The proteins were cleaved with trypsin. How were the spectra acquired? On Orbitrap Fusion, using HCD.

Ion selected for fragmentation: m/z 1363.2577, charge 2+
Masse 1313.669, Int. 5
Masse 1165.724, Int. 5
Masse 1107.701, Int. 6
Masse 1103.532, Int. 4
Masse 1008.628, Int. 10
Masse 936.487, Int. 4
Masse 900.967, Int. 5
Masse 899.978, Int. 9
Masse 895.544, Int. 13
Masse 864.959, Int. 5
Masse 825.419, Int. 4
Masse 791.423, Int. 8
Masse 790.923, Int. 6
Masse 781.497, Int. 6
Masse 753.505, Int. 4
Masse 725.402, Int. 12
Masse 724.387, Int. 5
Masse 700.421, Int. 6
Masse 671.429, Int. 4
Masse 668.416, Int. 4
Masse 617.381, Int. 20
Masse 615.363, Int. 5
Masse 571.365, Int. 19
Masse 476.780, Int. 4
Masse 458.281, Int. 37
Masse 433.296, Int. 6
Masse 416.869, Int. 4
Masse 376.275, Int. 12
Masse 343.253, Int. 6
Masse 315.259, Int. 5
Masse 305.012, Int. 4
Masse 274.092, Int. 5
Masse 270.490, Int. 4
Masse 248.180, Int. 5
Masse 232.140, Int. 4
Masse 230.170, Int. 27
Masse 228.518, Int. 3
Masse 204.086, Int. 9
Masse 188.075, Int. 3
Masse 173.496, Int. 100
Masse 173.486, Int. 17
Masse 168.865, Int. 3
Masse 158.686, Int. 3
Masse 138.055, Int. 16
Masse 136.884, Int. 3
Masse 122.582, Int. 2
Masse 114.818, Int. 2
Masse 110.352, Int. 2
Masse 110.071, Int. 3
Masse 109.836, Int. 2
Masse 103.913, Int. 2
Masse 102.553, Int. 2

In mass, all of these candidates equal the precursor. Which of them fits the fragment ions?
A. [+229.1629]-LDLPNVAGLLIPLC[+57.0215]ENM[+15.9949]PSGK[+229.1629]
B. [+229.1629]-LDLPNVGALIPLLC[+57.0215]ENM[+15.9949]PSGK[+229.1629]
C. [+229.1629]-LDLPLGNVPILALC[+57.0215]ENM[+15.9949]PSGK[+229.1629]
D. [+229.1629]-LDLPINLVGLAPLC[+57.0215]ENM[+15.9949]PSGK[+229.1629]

D. Looking at matched b and y ions, we get 7 for A, 7 for B, 8 for C and 11 for D.

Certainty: 99%
Interpreted peaks: 376.275 (y1), 433.296 (y2), 617.381 (y4), 343.253 (b1), 458.281 (b2), 571.365 (b3), 668.416 (b4), 781.497 (b5), 895.544 (b6), 1008.628 (b7), 1107.701 (b8), 700.421 (y5-CH4SO), 1103.532 (y8-CH4SO), 1313.669 (y10-CH4SO), 315.259 (a1), 753.505 (a5), 230.170 (tag ion)